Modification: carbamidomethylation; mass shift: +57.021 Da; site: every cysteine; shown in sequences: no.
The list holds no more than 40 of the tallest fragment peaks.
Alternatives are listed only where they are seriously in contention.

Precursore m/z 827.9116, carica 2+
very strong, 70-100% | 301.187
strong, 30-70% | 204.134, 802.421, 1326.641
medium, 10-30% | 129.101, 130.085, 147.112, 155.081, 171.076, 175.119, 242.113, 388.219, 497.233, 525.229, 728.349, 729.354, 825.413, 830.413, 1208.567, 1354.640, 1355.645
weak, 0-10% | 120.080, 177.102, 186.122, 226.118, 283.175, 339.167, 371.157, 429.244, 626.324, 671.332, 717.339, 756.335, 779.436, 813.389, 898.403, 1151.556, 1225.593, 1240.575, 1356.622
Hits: {"GERGFP[Oxidation]GLPGPSGEPGK": 0.65}
Precursor neutral mass: 1653.809 Da
Annotated peaks: imm. F at 120.08, y1-H2O at 129.10, y1-NH3 at 130.09, y1 at 147.11, PG internal at 155.08, P[Oxidation]G internal at 171.08, y2-H2O at 186.12, y2 at 204.13, GPS internal at 242.11, y3-H2O at 283.18, y3 at 301.19, PGPS internal at 339.17, PSGE internal at 371.16, PGPSGE internal at 525.23, y7 at 671.33, b7 at 717.34, y8 at 728.35, a8 at 802.42, b8-NH3 at 813.39, y9 at 825.41, b8 at 830.41, b12-NH3 at 1151.56, b13-NH3 at 1208.57, b13 at 1225.59, a14 at 1326.64, b14 at 1354.64, b14 M+1 at 1355.65

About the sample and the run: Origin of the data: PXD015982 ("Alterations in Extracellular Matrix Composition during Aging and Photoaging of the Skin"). Sample origin: Homo sapiens. The protease used was trypsin. The experiment used LTQ Orbitrap Velos as its mass spectrometer.